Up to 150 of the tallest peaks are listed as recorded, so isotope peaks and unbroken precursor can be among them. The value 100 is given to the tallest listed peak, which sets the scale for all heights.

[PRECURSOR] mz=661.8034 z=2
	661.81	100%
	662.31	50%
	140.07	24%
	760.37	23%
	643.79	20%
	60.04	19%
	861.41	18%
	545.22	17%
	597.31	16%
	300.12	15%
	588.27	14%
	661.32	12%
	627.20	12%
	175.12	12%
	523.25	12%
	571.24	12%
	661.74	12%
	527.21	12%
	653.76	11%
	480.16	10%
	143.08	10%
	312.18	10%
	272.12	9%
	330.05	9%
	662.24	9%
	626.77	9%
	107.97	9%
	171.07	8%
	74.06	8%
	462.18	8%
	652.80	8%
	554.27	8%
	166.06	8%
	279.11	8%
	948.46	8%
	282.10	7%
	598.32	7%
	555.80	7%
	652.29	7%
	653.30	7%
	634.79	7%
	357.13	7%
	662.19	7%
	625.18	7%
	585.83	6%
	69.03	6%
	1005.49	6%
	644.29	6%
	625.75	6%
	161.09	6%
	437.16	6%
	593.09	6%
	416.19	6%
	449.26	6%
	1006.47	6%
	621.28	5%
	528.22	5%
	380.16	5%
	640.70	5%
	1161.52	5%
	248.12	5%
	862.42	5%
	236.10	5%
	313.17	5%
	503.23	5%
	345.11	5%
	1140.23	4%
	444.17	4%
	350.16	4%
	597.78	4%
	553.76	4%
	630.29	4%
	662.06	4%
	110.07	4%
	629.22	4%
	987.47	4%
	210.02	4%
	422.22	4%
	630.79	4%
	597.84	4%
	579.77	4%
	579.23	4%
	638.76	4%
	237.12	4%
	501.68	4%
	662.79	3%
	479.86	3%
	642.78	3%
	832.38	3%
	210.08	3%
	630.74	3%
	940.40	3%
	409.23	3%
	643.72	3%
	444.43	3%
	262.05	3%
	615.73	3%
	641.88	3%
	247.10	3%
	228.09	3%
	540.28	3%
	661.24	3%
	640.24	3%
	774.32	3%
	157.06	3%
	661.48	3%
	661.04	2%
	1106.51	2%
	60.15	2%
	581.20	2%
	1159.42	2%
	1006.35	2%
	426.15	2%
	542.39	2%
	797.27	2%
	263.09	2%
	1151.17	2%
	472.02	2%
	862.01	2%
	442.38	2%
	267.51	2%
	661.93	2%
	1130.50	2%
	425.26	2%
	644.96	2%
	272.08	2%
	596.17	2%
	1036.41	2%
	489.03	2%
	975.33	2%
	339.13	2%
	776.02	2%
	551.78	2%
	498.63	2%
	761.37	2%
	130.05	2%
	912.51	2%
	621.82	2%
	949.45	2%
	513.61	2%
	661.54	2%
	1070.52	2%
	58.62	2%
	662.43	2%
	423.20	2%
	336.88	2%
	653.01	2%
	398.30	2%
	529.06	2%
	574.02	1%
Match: (+42.01)-SSTGSTYGDIHR 99%
Modifications: acetylation on the N-terminus | Chemical formula: C54H83N17O22 | Mass error: +1.8 ppm | Intensity explained: 26% | Cleavages seen: 11 of 11 | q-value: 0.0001 | Precursor neutral mass: 1321.592 Da
Matched peaks:
ion	m/z
y_1	175.12
y_2	312.18
y_3	425.26
y_4	540.28
y_5	597.31
y_6	760.37
y_7	861.41
y_8	948.46
y_9	1005.49
y_9^2+	503.23
y_10	1106.51
y_10^2+	553.76
b_1	130.05
b_5	462.18
y_4-17	523.25
y_7-18^2+	422.22
y_9-18	987.47
y_11-18^2+	588.27
b_3-18	300.12
b_4-18	357.13
b_5-18	444.17
b_6-18	545.22
prec-18^2+	652.80
GDIH internal	423.20
TYGD internal	437.16
Imm-S	60.04
Imm-H	110.07
y_5 isotope	598.32
y_7 isotope	862.42

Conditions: The sample analysed here came from Haloferax mediterranei ATCC 33500. Conditions of this sample: strain: R-4 (ATCC 33500); material: membrane fraction (detergent micelles); genotype: wild type; treatment: anaerobic with 50 mM nitrate (denitrifying); time: 6 days anaerobic incubation; medium: 20% salt water with 0.5% yeast extract; extract: Triton X-100 solubilised membrane proteins; method: reversed-phase peptide LC, positive ESI QTOF, Auto MS/MS. Proteins were digested with trypsin. Dissociation method: CID.